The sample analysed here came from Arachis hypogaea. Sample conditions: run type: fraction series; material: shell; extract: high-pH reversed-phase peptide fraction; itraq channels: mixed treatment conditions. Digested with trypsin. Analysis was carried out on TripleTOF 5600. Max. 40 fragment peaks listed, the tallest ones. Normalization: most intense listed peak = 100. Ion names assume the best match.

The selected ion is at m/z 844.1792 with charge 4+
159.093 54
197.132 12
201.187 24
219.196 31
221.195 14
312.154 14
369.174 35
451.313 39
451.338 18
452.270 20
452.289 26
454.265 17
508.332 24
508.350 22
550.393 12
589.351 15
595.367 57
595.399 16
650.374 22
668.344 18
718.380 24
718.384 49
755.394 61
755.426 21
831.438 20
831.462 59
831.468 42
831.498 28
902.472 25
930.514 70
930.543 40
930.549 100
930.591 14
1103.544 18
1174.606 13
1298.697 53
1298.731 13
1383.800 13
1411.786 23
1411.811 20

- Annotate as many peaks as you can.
  159.093 (immonium W) | 312.154 (int PVD) | 369.174 (int PVDG) | 451.313 (y1) | 452.289 (b1) | 508.332 (y2) | 589.351 (b2) | 595.367 (y3) | 668.344 (int PVDGLW) | 718.384 (b3) | 755.394 (y4) | 831.468 (b4) | 902.472 (y5) | 930.543 (b5) | 1103.544 (y7) | 1298.697 (b9) | 1383.800 (a10) | 1411.786 (b10)

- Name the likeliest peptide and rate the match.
  [iTRAQ8plex]-FHELVPVDGLWIDMNEASNFC[Carbamidomethyl]SGK[iTRAQ8plex]
How sure: 0.99

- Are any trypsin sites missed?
  There are none.

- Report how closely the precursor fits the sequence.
  Since the calculated m/z is 844.1756, the error works out to +4.3 ppm.

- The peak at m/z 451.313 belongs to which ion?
  The ion observed at m/z 451.313 is y1. It represents the last residue (K), charge 1+.